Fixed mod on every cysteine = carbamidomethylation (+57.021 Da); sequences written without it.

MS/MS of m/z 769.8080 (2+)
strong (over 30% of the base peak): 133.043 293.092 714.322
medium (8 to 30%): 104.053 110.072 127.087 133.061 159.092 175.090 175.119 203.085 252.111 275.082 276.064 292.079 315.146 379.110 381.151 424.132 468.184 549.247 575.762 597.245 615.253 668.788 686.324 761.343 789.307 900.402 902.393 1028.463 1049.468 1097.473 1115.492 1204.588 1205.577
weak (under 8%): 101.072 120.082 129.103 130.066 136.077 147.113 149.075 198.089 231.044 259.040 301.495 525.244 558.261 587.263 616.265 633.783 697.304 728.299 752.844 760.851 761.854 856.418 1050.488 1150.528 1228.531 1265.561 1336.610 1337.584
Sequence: NHESFVWQSMCN
How sure: secure
Formula: C65H91N19O21S2 | Precursor error: -4.1 ppm | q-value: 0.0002 | Protein: tRNA (32-2'-O)-methyltransferase regulator THADA (THADA, A8C754) | Protein positions: 220-231 | Protein's organism: Gallus gallus | Residues the ladder does not order: N1-H2
Interpreted peaks:
immonium Q 101.072
immonium M 104.053
immonium H 110.072
immonium F 120.082
immonium C(cam) 133.043
y_1 133.061
immonium W 159.092
b_2 252.111
y_2-H2O 275.082
y_2-NH3 276.064
MC internal 292.079
y_2 293.092
WQ internal 315.146
SMC internal 379.110
b_3 381.151
y_3 424.132
b_4 468.184
b_9-H2O 2+ 549.247
b_5-H2O 597.245
b_5 615.253
a_6 686.324
b_6 714.322
b_7 900.402
b_8 1028.463
b_9-H2O 1097.473
b_9 1115.492
b_10-H2O 1228.531

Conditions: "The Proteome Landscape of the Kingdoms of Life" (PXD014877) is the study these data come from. The sample: organism: Gallus gallus; fraction: high-pH fraction 7. The protease here was trypsin. Note that the data were acquired on Q Exactive with HCD fragmentation.